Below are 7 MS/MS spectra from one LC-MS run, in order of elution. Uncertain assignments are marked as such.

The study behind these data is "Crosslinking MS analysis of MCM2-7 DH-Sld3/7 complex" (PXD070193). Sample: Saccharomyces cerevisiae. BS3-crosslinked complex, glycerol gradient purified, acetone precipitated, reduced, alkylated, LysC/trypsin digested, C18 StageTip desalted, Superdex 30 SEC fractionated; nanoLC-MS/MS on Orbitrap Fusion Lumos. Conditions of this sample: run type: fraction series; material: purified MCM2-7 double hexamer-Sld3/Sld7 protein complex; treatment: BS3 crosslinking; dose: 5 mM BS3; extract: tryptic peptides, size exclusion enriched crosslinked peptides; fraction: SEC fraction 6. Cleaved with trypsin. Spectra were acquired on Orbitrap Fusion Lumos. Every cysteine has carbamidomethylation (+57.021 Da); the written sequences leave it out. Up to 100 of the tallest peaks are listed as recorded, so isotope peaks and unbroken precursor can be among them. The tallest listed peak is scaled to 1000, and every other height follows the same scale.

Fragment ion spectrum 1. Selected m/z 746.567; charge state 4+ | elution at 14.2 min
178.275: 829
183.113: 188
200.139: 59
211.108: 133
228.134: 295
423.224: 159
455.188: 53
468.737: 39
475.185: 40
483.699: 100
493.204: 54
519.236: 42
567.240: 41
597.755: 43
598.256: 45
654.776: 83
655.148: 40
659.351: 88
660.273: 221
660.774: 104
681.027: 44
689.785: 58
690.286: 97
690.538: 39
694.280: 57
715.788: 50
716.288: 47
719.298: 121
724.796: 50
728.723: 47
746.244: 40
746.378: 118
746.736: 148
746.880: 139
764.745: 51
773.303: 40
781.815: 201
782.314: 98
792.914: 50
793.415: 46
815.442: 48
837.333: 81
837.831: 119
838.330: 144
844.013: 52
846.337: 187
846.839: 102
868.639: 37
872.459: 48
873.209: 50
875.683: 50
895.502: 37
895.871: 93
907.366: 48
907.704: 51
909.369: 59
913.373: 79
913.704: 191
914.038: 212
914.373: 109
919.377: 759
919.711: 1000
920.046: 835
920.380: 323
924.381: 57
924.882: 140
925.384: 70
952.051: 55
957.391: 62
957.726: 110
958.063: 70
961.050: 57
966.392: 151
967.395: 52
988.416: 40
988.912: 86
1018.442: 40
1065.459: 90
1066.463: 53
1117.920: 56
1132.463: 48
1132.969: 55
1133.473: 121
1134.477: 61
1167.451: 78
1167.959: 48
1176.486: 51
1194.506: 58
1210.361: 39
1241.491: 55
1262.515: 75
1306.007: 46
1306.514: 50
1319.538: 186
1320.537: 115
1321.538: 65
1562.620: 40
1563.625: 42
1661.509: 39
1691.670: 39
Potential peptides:
- INPEEHSNSGAGVENEGEDDEDHVFEK (99%)
Peaks accounted for: a2+ at 200.139, b2-NH3+ at 211.108, b2+ at 228.134, y3+ at 423.224, internal-PEEH at 493.204, y9++ at 567.240, y5+ at 659.351, y11++ at 660.273, y11++ 13C at 660.774, y25++++ at 689.785, internal-PEEHSN at 694.280, y12-H2O++ at 715.788, y12-H2O++ 13C at 716.288, y12++ at 724.796, y13-NH3++ at 773.303, y13++ at 781.815, y13++ 13C at 782.314, y14-H2O++ at 837.333, y14-NH3++ at 837.831, y14-NH3++ 13C at 838.330, y23+++ at 844.013, y14++ at 846.337, y14++ 13C at 846.839, y15++ at 895.871, y25+++ at 919.377, y25+++ 13C at 919.711, y25+++ 13C2 at 920.046, y25+++ 13C3 at 920.380, y16++ at 924.381, y26+++ at 957.391, y26+++ 13C at 957.726, y26+++ 13C2 at 958.063, y18++ at 988.416, y18++ 13C at 988.912, y8+ at 1018.442, b10+ at 1065.459, b10+ 13C at 1066.463, y21++ at 1132.463, y21++ 13C at 1132.969, y9+ at 1133.473, y9+ 13C at 1134.477, b12-NH3+ at 1176.486, y10+ at 1262.515, y11+ at 1319.538, y11+ 13C at 1320.537, y11+ 13C2 at 1321.538, y13+ at 1562.620, y13+ 13C at 1563.625, y14+ at 1691.670

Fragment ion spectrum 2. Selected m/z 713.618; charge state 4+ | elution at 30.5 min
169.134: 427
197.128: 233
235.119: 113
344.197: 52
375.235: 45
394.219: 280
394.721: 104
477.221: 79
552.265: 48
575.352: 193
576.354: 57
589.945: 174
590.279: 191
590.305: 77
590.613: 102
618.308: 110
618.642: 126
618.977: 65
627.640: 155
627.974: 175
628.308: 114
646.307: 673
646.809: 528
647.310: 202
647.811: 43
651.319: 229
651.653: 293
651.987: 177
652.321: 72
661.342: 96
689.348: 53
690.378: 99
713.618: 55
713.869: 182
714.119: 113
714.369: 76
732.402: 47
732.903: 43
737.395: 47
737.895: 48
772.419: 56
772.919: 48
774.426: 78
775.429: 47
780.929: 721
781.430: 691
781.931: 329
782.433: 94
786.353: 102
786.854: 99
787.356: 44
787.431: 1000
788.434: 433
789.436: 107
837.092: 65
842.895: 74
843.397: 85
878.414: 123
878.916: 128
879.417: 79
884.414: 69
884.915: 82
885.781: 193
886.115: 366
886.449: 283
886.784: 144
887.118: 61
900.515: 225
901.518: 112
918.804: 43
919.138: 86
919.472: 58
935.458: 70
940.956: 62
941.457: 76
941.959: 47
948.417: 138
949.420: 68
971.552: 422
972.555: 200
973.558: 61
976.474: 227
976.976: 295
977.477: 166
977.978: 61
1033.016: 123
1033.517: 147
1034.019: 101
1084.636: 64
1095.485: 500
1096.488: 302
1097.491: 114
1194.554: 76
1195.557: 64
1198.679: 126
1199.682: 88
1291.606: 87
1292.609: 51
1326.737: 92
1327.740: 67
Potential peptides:
- PVFGQYDVNRDPHQNIALPDSLLSR (99%)
Peaks accounted for: a2+ at 169.134, b2+ at 197.128, internal-PH at 235.119, b3+ at 344.197, y3+ at 375.235, y7++ at 394.219, y7++ 13C at 394.721, internal-PHQN at 477.221, y5+ at 575.352, y5+ 13C at 576.354, b15+++ at 589.945, b15+++ 13C at 590.279, internal-PHQNI at 590.305, b15+++ 13C2 at 590.613, b16+++ at 627.640, b16+++ 13C at 627.974, b16+++ 13C2 at 628.308, b11++ at 646.307, b11++ 13C at 646.809, b11++ 13C2 at 647.310, b11++ 13C3 at 647.811, b17+++ at 651.319, b17+++ 13C at 651.653, b17+++ 13C2 at 651.987, b17+++ 13C3 at 652.321, internal-PHQNIA at 661.342, y6+ at 690.378, parent++++ at 713.618, parent++++ 13C at 713.869, parent++++ 13C2 at 714.119, parent++++ 13C3 at 714.369, y13++ at 732.402, y13++ 13C at 732.903, y14-NH3++ at 772.419, y14-NH3++ 13C at 772.919, y14++ at 780.929, y14++ 13C at 781.430, y14++ 13C2 at 781.931, y14++ 13C3 at 782.433, y7+ at 787.431, y7+ 13C at 788.434, y7+ 13C2 at 789.436, b15++ at 884.414, b15++ 13C at 884.915, y23+++ at 885.781, y23+++ 13C at 886.115, y23+++ 13C2 at 886.449, y23+++ 13C3 at 886.784, y8+ at 900.515, y8+ 13C at 901.518, y24+++ at 918.804, y24+++ 13C at 919.138, y24+++ 13C2 at 919.472, b16++ at 940.956, b16++ 13C at 941.457, b16++ 13C2 at 941.959, y9+ at 971.552, y9+ 13C at 972.555, y9+ 13C2 at 973.558, b17++ at 976.474, b17++ 13C at 976.976, b17++ 13C2 at 977.477, b17++ 13C3 at 977.978, b18++ at 1033.016, b18++ 13C at 1033.517, b18++ 13C2 at 1034.019, y10+ at 1084.636, y11+ at 1198.679, y11+ 13C at 1199.682, b11+ at 1291.606, b11+ 13C at 1292.609, y12+ at 1326.737, y12+ 13C at 1327.740

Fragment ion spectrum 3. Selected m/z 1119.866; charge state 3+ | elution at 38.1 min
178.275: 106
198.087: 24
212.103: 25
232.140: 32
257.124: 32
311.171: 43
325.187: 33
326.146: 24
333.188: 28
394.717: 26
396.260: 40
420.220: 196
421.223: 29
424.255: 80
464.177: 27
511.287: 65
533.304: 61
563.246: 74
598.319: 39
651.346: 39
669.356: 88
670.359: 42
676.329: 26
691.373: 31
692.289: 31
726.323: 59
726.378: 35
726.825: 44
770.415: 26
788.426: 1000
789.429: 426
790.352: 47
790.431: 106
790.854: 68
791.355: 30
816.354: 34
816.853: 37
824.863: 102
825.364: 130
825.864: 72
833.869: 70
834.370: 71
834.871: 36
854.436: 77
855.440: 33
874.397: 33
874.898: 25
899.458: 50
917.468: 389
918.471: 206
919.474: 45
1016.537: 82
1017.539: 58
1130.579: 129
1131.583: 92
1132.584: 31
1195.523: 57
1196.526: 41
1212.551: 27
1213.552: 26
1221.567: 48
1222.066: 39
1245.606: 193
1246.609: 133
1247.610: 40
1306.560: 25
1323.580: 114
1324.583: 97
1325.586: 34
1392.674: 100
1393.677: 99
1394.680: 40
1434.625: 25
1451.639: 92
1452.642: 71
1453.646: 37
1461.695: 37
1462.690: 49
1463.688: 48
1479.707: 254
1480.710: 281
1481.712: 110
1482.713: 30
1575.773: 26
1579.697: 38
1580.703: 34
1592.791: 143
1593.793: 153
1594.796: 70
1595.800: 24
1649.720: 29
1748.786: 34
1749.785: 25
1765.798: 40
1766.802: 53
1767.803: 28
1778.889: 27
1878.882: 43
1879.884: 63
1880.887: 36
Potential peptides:
- LPNVSSAGQD[-18.0106]DEQQQSVISFDNVEPGTISTGR (35%)
- LPNVSSAGQDD[-18.0106]EQQQSVISFDNVEPGTISTGR (35%)
- LPNVSSAGQDDE[-18.0106]QQQSVISFDNVEPGTISTGR (20%)
Peaks accounted for, assuming the first: internal-PN at 212.103, y2+ at 232.140, internal-QQ at 257.124, internal-PNV at 311.171, b3+ at 325.187, y3+ at 333.188, y8++ at 394.717, a4+ at 396.260, y4+ at 420.220, y4+ 13C at 421.223, b4+ at 424.255, internal-SFDN at 464.177, b5+ at 511.287, y5+ at 533.304, b6+ at 598.319, b7-H2O+ at 651.346, b7+ at 669.356, b7+ 13C at 670.359, y7+ at 691.373, b8+ at 726.378, y8-H2O+ at 770.415, y8+ at 788.426, y8+ 13C at 789.429, y8+ 13C2 at 790.431, b9+ at 854.436, b9+ 13C at 855.440, y9-H2O+ at 899.458, y9+ at 917.468, y9+ 13C at 918.471, y9+ 13C2 at 919.474, y10+ at 1016.537, y10+ 13C at 1017.539, y11+ at 1130.579, y11+ 13C at 1131.583, y11+ 13C2 at 1132.584, b12+ at 1195.523, b12+ 13C at 1196.526, y12+ at 1245.606, y12+ 13C at 1246.609, y12+ 13C2 at 1247.610, b13-NH3+ at 1306.560, b13+ at 1323.580, b13+ 13C at 1324.583, b13+ 13C2 at 1325.586, y13+ at 1392.674, y13+ 13C at 1393.677, y13+ 13C2 at 1394.680, b14-NH3+ at 1434.625, b14+ at 1451.639, b14+ 13C at 1452.642, b14+ 13C2 at 1453.646, y14-H2O+ at 1461.695, y14-NH3+ at 1462.690, y14-NH3+ 13C at 1463.688, y14+ at 1479.707, y14+ 13C at 1480.710, y14+ 13C2 at 1481.712, y14+ 13C3 at 1482.713, y15-NH3+ at 1575.773, b15+ at 1579.697, b15+ 13C at 1580.703, y15+ at 1592.791, y15+ 13C at 1593.793, y15+ 13C2 at 1594.796, y15+ 13C3 at 1595.800, b17-NH3+ at 1748.786, b17-NH3+ 13C at 1749.785, b17+ at 1765.798, b17+ 13C at 1766.802, b17+ 13C2 at 1767.803, y17+ at 1778.889, b18+ at 1878.882, b18+ 13C at 1879.884, b18+ 13C2 at 1880.887

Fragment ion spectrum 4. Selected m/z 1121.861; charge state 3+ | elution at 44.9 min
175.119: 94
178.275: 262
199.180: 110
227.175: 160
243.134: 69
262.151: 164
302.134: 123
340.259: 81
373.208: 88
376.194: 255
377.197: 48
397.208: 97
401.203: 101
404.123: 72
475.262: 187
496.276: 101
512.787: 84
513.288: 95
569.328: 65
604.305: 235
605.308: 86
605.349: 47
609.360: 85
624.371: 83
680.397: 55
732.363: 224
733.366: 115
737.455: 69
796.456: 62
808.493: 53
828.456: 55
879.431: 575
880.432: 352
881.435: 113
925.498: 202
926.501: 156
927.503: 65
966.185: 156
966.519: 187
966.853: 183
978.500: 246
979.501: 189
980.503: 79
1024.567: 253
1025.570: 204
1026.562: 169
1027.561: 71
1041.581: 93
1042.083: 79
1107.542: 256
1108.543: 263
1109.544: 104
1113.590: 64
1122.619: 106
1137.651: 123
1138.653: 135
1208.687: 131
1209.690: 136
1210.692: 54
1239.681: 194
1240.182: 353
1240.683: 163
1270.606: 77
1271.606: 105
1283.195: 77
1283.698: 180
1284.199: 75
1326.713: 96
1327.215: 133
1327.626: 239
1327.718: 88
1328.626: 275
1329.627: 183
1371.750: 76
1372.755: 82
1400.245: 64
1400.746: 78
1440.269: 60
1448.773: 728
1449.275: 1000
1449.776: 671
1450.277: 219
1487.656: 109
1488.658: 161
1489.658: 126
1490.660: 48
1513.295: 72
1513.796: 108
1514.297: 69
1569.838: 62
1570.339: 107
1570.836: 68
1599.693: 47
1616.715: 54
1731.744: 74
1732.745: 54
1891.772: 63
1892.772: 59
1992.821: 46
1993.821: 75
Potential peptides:
- VSDVKPAVEVIAYTCDQCGYEVFQEVNSR as its M+1 isotope (90%)
Peaks accounted for: y1+ at 175.119, y2+ at 262.151, b3+ at 302.134, a4+ at 373.208, y3+ at 376.194, y3+ 13C at 377.197, internal-PAVE at 397.208, b4+ at 401.203, internal-CDQ at 404.123, y4+ at 475.262, internal-PAVEV at 496.276, b10++ at 512.787, b10++ 13C at 513.288, b11++ at 569.328, y5+ at 604.305, y5+ 13C at 605.308, internal-PAVEVI at 609.360, y6+ at 732.363, y6+ 13C at 733.366, b8+ at 796.456, y7+ at 879.431, y7+ 13C at 880.432, y7+ 13C2 at 881.435, b9+ at 925.498, b9+ 13C at 926.501, b9+ 13C2 at 927.503, y8+ at 978.500, y8+ 13C at 979.501, y8+ 13C2 at 980.503, b10+ at 1024.567, b10+ 13C at 1025.570, y9+ at 1107.542, y9+ 13C at 1108.543, y9+ 13C2 at 1109.544, b11+ at 1137.651, b11+ 13C at 1138.653, b12+ at 1208.687, b12+ 13C at 1209.690, b12+ 13C2 at 1210.692, y10+ at 1270.606, y10+ 13C at 1271.606, y11+ at 1327.626, y11+ 13C at 1328.626, y11+ 13C2 at 1329.627, b13+ at 1371.750, b13+ 13C at 1372.755, y12+ at 1487.656, y12+ 13C at 1488.658, y12+ 13C2 at 1489.658, y12+ 13C3 at 1490.660

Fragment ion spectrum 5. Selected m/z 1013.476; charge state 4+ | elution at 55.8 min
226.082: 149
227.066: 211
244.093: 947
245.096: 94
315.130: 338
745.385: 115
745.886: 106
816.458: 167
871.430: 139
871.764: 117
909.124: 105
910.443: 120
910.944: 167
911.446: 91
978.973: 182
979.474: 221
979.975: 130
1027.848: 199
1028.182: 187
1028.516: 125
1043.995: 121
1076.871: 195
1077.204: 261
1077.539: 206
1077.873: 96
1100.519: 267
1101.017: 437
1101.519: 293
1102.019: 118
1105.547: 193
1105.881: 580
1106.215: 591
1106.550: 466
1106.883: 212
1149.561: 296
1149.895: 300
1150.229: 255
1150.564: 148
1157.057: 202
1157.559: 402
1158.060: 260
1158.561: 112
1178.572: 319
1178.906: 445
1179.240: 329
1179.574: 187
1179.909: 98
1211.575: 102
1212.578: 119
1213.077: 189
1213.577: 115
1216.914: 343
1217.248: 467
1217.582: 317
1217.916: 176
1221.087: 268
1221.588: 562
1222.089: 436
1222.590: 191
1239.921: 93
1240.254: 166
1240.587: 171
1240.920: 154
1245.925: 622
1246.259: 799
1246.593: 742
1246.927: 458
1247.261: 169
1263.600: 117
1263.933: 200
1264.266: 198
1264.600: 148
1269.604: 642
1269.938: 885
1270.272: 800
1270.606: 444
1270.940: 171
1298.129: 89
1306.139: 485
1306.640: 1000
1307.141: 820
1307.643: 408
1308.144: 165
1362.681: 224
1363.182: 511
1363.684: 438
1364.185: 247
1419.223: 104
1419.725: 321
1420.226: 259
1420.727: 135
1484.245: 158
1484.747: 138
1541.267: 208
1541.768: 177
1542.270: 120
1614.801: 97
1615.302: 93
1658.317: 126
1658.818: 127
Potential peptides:
- DQASDSMSFNELIK[+42.0106]QINEHSQDRVESSDIQEALSR as its M+2 isotope (70%)
- DQASDSMSFN[+0.9840]ELIK[+42.0106]QINEHSQDRVESSDIQEALSR as its M+1 isotope (30%)
Peaks accounted for, assuming the first: b2-H2O+ at 226.082, b2-NH3+ at 227.066, b2+ at 244.093, b2+ 13C at 245.096, b3+ at 315.130, y13++ at 745.385, y13++ 13C at 745.886, y7+ at 816.458, y16++ at 910.443, y16++ 13C at 910.944, y16++ 13C2 at 911.446, y17++ at 978.973, y17++ 13C at 979.474, y17++ 13C2 at 979.975, y19++ at 1100.519, y19++ 13C at 1101.017, y19++ 13C2 at 1101.519, y19++ 13C3 at 1102.019, y10+ at 1105.547, y10+ 13C at 1106.550, y20++ at 1157.057, y20++ 13C at 1157.559, y20++ 13C2 at 1158.060, y20++ 13C3 at 1158.561, y21-NH3++ at 1212.578, y21-NH3++ 13C at 1213.077, y21-NH3++ 13C2 at 1213.577, y21++ at 1221.087, y21++ 13C at 1221.588, y21++ 13C2 at 1222.089, y21++ 13C3 at 1222.590, y22++ at 1306.139, y22++ 13C at 1306.640, y22++ 13C2 at 1307.141, y22++ 13C3 at 1307.643, y23++ at 1362.681, y23++ 13C at 1363.182, y23++ 13C2 at 1363.684, y23++ 13C3 at 1364.185, y24++ at 1419.223, y24++ 13C at 1419.725, y24++ 13C2 at 1420.226, y24++ 13C3 at 1420.727

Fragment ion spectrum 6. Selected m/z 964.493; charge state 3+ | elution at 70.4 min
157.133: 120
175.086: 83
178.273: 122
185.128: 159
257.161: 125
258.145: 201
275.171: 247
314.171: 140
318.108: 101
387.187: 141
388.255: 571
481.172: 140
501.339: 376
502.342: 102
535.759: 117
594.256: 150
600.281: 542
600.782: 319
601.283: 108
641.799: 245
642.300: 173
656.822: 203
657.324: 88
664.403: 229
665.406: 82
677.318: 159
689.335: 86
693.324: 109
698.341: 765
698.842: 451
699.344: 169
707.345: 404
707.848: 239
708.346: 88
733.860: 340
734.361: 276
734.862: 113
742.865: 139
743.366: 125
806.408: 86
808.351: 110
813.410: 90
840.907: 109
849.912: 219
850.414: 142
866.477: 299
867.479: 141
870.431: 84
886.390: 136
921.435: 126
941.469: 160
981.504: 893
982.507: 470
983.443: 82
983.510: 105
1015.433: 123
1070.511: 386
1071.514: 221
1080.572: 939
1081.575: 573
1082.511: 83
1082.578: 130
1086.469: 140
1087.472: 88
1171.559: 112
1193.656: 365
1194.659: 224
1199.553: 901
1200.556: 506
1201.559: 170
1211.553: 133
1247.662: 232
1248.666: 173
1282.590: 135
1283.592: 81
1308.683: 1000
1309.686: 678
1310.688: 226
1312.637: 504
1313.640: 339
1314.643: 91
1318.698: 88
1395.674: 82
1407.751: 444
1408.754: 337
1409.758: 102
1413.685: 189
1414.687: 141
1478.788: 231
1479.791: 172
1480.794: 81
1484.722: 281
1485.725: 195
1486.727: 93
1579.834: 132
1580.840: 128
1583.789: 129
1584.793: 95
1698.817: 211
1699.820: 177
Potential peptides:
- IAEVDREGAEELTAVDIVDW[+15.9949]YLLQK (90%)
Peaks accounted for: a2+ at 157.133, b2+ at 185.128, y2-H2O+ at 257.161, y2-NH3+ at 258.145, y2+ at 275.171, b3+ at 314.171, internal-DW[+15.9949] at 318.108, internal-TAVD at 387.187, y3+ at 388.255, internal-DW[+15.9949]Y at 481.172, y4+ at 501.339, y4+ 13C at 502.342, b10++ at 535.759, internal-DW[+15.9949]YL at 594.256, b11++ at 600.281, b11++ 13C at 600.782, b11++ 13C2 at 601.283, b12++ at 656.822, b12++ 13C at 657.324, y5+ at 664.403, y5+ 13C at 665.406, b13-H2O++ at 698.341, b13-H2O++ 13C at 698.842, b13-H2O++ 13C2 at 699.344, b13++ at 707.345, b13++ 13C at 707.848, b13++ 13C2 at 708.346, b14-H2O++ at 733.860, b14-H2O++ 13C at 734.361, b14-H2O++ 13C2 at 734.862, b14++ at 742.865, b14++ 13C at 743.366, b7+ at 813.410, b16-H2O++ at 840.907, b16++ at 849.912, b16++ 13C at 850.414, y6+ at 866.477, y6+ 13C at 867.479, b8+ at 870.431, b9+ at 941.469, y7+ at 981.504, y7+ 13C at 982.507, y7+ 13C2 at 983.510, b10+ at 1070.511, b10+ 13C at 1071.514, y8+ at 1080.572, y8+ 13C at 1081.575, y8+ 13C2 at 1082.578, a11+ at 1171.559, y9+ at 1193.656, y9+ 13C at 1194.659, b11+ at 1199.553, b11+ 13C at 1200.556, b11+ 13C2 at 1201.559, y10+ at 1308.683, y10+ 13C at 1309.686, y10+ 13C2 at 1310.688, b12+ at 1312.637, b12+ 13C at 1313.640, b12+ 13C2 at 1314.643, b13-H2O+ at 1395.674, y11+ at 1407.751, y11+ 13C at 1408.754, y11+ 13C2 at 1409.758, b13+ at 1413.685, b13+ 13C at 1414.687, y12+ at 1478.788, y12+ 13C at 1479.791, y12+ 13C2 at 1480.794, b14+ at 1484.722, b14+ 13C at 1485.725, b14+ 13C2 at 1486.727, y13+ at 1579.834, y13+ 13C at 1580.840, b15+ at 1583.789, b15+ 13C at 1584.793, b16+ at 1698.817, b16+ 13C at 1699.820

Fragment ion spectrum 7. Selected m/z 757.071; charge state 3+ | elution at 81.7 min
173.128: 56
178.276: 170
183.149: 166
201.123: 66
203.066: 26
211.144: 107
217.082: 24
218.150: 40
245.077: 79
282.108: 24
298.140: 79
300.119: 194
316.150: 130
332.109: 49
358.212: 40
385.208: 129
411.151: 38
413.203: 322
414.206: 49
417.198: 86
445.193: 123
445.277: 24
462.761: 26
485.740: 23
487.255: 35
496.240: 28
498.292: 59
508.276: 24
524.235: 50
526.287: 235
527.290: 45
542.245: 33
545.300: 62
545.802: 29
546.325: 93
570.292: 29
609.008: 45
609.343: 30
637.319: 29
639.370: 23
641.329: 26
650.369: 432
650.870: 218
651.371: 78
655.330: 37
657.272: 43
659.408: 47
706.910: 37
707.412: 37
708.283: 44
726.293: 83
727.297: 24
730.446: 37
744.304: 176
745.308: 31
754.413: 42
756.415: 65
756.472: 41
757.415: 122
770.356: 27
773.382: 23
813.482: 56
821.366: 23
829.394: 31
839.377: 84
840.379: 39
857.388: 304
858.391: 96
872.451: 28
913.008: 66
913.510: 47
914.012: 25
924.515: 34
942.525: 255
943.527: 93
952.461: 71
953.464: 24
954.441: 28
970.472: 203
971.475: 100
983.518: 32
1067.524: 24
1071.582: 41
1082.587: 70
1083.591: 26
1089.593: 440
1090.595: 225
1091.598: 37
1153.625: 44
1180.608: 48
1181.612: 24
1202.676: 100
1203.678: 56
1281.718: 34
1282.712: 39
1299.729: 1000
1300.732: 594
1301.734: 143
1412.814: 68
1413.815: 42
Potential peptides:
- LSDEPSDIIPLFET[-18.0106]AITQVAK (85%)
- other (15%)
Peaks accounted for: a2+ at 173.128, internal-IP-CO at 183.149, b2+ at 201.123, internal-SD at 203.066, internal-IP at 211.144, internal-DE-CO at 217.082, y2+ at 218.150, internal-DE at 245.077, internal-PSD-H2O at 282.108, b3-H2O+ at 298.140, internal-PSD at 300.119, b3+ at 316.150, internal-SDE at 332.109, internal-PLF at 358.212, internal-PSDI at 413.203, internal-PSDI 13C at 414.206, a4+ at 417.198, b4+ at 445.193, y4+ at 445.277, y9-H2O++ at 462.761, internal-PLFE at 487.255, b5-H2O+ at 524.235, internal-PSDII at 526.287, internal-PSDII 13C at 527.290, b5+ at 542.245, y10++ at 545.300, y10++ 13C at 545.802, y5+ at 546.325, internal-PLFET[-18.0106] at 570.292, internal-PLFET[-18.0106]A at 641.329, y12++ at 650.369, y12++ 13C at 650.870, y12++ 13C2 at 651.371, y6+ at 659.408, y13++ at 706.910, y13++ 13C at 707.412, b7-H2O+ at 726.293, b7-H2O+ 13C at 727.297, y7+ at 730.446, b7+ at 744.304, b7+ 13C at 745.308, y8+ at 813.482, a8+ at 829.394, b8-H2O+ at 839.377, b8-H2O+ 13C at 840.379, b8+ at 857.388, b8+ 13C at 858.391, y17++ at 913.008, y17++ 13C at 913.510, y17++ 13C2 at 914.012, y9-H2O+ at 924.515, y9+ at 942.525, y9+ 13C at 943.527, b9-H2O+ at 952.461, b9-H2O+ 13C at 953.464, b9+ at 970.472, b9+ 13C at 971.475, b10+ at 1067.524, y10-H2O+ at 1071.582, y10+ at 1089.593, y10+ 13C at 1090.595, y10+ 13C2 at 1091.598, b11+ at 1180.608, b11+ 13C at 1181.612, y11+ at 1202.676, y11+ 13C at 1203.678, y12-H2O+ at 1281.718, y12-NH3+ at 1282.712, y12+ at 1299.729, y12+ 13C at 1300.732, y12+ 13C2 at 1301.734, y13+ at 1412.814, y13+ 13C at 1413.815